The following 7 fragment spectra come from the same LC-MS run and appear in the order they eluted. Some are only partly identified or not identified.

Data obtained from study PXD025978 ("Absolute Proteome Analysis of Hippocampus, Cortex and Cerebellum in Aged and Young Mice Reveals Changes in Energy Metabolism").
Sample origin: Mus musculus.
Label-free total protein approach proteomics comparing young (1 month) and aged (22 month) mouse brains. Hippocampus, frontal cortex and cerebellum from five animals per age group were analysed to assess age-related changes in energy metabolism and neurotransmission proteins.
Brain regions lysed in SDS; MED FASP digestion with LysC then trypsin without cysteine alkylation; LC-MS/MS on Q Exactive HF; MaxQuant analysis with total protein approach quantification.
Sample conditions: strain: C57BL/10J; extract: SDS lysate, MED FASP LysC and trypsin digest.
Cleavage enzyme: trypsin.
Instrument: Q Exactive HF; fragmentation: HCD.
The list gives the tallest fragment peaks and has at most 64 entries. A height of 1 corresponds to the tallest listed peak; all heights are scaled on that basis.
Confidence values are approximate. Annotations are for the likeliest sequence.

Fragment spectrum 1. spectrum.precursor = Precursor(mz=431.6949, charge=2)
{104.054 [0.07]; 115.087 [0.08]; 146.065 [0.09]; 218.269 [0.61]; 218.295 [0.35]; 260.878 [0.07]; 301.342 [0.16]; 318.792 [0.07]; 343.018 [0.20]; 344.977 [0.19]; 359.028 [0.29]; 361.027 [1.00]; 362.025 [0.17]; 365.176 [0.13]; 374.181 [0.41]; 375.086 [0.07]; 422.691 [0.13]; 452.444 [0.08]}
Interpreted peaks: nothing assigned
Leading candidate: unassigned

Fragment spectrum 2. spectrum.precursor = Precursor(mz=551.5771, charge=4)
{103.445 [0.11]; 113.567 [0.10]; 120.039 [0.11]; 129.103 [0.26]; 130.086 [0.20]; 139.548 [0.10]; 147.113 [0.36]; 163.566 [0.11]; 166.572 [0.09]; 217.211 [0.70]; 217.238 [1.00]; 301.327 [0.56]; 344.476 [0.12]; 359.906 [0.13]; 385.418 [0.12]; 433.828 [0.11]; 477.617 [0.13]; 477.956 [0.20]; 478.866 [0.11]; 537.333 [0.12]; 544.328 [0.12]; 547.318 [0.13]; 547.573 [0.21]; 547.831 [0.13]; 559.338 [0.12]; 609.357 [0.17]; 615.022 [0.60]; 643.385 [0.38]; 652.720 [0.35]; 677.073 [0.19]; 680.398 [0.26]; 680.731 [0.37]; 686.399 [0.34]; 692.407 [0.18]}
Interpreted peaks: nothing assigned
Leading candidate: not identified

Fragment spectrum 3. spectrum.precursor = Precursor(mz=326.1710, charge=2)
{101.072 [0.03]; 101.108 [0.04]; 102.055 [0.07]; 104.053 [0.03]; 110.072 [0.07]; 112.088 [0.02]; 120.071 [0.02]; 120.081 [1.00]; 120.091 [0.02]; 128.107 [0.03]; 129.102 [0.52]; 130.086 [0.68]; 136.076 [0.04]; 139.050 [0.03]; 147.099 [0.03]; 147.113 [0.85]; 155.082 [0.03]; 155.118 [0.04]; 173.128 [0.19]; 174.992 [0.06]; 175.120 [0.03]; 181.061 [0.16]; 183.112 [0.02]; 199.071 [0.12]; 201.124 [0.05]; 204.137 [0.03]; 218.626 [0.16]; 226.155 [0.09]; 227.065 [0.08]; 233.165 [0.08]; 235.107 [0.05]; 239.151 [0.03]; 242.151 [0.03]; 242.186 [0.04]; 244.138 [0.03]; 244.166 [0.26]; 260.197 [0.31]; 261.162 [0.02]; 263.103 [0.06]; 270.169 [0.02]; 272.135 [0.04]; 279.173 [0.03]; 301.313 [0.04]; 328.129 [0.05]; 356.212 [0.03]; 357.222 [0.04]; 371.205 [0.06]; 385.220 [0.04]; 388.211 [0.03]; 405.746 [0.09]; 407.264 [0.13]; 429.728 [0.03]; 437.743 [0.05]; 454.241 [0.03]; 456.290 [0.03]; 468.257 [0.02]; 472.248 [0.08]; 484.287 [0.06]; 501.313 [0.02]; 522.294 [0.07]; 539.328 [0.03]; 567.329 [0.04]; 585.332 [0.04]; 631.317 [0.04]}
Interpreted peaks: nothing assigned
Leading candidate: none found

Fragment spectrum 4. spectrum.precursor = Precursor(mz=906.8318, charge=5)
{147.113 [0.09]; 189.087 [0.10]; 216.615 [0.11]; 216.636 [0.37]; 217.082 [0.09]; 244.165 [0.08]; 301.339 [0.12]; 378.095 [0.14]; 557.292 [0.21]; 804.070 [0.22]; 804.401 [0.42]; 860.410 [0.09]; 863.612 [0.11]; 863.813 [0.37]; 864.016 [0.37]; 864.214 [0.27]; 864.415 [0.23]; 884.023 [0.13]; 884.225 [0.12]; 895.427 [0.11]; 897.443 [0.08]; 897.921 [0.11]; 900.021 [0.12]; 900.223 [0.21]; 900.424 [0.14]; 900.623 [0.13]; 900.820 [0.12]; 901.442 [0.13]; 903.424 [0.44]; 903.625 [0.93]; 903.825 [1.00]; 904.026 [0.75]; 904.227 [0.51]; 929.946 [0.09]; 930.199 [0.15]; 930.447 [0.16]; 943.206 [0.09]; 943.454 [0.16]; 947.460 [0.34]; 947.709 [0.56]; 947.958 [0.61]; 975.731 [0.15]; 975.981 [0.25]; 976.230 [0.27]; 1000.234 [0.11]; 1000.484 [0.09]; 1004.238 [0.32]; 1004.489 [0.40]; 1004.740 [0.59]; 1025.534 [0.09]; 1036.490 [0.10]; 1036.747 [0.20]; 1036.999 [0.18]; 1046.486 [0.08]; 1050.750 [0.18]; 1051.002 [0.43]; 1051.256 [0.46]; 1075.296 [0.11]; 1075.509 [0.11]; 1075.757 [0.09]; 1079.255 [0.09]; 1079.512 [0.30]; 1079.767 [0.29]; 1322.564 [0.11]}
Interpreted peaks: nothing assigned
Leading candidate: unassigned

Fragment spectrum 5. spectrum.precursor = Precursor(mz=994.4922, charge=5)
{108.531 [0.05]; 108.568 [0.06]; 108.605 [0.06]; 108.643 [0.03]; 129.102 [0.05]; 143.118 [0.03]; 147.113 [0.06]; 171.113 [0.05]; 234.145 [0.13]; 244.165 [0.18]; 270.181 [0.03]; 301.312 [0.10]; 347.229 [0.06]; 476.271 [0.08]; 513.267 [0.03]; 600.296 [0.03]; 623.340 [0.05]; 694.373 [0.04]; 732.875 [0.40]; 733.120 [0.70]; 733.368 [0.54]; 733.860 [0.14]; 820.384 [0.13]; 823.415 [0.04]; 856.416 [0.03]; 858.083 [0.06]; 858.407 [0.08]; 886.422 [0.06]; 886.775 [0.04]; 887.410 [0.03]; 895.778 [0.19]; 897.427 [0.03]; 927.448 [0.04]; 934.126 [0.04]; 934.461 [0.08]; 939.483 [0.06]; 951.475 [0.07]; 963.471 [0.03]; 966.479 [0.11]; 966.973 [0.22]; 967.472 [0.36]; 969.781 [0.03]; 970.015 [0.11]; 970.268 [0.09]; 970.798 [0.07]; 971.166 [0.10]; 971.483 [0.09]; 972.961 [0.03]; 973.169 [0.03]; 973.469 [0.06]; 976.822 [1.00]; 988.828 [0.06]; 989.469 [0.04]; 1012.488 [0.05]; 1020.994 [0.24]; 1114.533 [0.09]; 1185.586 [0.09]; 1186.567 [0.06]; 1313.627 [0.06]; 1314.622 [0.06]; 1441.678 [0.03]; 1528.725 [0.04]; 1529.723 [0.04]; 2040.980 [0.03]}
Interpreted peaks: nothing assigned
Leading candidate: none found

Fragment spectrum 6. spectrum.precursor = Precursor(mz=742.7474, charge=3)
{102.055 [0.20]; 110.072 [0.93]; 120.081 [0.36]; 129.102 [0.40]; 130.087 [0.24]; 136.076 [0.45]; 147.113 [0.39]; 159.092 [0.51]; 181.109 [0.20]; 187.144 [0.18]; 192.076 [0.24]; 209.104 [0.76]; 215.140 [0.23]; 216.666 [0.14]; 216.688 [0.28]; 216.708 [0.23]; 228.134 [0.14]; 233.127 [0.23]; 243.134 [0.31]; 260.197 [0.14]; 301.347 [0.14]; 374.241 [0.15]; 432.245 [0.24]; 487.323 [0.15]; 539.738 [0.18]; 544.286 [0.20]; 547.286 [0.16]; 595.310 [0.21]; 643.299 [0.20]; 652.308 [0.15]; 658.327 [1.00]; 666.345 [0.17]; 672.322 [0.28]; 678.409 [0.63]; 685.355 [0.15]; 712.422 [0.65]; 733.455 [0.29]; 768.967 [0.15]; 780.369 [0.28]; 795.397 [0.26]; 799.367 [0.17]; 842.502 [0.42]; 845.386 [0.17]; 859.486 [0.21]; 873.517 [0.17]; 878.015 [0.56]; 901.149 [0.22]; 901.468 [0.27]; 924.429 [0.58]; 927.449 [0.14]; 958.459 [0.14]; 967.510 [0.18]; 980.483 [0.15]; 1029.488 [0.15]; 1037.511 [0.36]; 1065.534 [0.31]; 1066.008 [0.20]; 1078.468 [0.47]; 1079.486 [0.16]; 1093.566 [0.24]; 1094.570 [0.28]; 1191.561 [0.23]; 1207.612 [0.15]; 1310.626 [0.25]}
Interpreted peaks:
- 147.113: y1 +K
- 260.197: y2 +L
- 712.422: y12^2
- 768.967: y13^2 +I
- 842.502: y14^2 +F
- 878.015: y15^2 +A
- 129.102: y1-H2O
- 130.087: y1-NH3
- 102.055: a1
- 120.081: immonium F
Leading candidate: EGGDIAFIPSPQRLESIRLK (probable)
Calculated monoisotopic mass: 2225.2168 Da | Taxon: Mus musculus
Further peaks fit a co-eluting peptide: RSGSGVNPYCGLIEEAYGLDK (3+), giving y4 432.245, b6 544.286, y5 595.310, b7 658.327, y6 666.345, y8 924.429, y9 1037.511, b11 1078.468, b12 1191.561, y12 1310.626

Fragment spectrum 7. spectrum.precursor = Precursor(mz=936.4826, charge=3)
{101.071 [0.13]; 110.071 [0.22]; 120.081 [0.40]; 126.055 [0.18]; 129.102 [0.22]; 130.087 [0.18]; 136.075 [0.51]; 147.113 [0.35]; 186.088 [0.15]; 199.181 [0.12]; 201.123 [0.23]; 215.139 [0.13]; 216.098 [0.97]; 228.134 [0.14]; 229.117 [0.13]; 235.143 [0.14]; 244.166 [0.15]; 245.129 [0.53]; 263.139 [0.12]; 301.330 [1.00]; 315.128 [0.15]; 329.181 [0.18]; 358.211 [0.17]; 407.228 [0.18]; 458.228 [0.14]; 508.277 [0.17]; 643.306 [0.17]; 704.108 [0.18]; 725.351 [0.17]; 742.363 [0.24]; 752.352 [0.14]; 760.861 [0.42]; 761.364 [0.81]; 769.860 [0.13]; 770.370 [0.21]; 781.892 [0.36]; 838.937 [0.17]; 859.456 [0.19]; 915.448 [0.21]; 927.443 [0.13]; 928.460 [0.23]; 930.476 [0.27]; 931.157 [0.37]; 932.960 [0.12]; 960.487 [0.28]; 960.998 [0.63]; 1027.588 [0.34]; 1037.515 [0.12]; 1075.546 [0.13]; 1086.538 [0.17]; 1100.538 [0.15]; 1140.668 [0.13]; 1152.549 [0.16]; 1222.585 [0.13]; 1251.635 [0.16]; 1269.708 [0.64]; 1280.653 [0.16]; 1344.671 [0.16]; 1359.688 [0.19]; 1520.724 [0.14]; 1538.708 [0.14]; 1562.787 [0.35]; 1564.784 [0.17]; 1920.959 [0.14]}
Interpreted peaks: nothing assigned
Leading candidate: unidentified